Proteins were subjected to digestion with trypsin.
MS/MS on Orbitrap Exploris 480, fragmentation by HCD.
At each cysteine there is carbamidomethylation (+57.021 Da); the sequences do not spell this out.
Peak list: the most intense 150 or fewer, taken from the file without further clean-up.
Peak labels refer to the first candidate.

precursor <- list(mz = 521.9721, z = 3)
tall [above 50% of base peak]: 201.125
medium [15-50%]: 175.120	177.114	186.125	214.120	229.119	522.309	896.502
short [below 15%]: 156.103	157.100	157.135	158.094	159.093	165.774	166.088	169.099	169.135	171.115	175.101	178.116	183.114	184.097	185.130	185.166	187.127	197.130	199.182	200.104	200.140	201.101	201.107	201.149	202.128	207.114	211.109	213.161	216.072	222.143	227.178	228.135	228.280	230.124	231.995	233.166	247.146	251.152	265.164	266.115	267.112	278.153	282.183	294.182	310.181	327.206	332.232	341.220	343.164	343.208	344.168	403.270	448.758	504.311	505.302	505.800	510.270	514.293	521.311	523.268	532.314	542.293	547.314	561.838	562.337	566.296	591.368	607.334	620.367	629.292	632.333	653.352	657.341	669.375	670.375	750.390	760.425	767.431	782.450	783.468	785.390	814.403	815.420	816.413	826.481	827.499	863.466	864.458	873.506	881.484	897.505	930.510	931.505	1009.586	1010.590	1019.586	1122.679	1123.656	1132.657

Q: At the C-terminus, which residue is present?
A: Lysine, i.e. K.

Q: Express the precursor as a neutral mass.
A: 1562.894 Da, from (m/z − 1.00728) × 3.

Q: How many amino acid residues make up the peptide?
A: Residues: 14.

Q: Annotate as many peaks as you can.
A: 201.125 a2; 229.119 b2; 896.502 y8; 1009.586 y9; 669.375 y6; 343.164 b3; 1122.679 y10; 1010.590 y9+i; 202.128 a2+i; 327.206 int(LNV); 897.505 y8+i; 505.302 y9^2; 532.314 y5; 782.450 b7; 403.270 y4; 561.838 y10^2; 211.109 b2-H2O; 341.220 int(ILN); 505.800 y9^2+i; 670.375 y6+i; 562.337 y10^2+i; 230.124 b2+i; 448.758 y8^2; 344.168 b3+i; 332.232 y3

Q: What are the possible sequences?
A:
* DLNVILNLHEAGKK (confidence 99%)

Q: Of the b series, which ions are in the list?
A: b2, b3 and b7.

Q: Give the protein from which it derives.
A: Tryptophan--tRNA ligase, cytoplasmic (A0A8R1WEP8), residues 75 to 88.

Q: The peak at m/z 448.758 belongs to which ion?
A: The peak at m/z 448.758 belongs to y8^2, i.e. the last 8 residues (NLHEAGKK), charge 2+.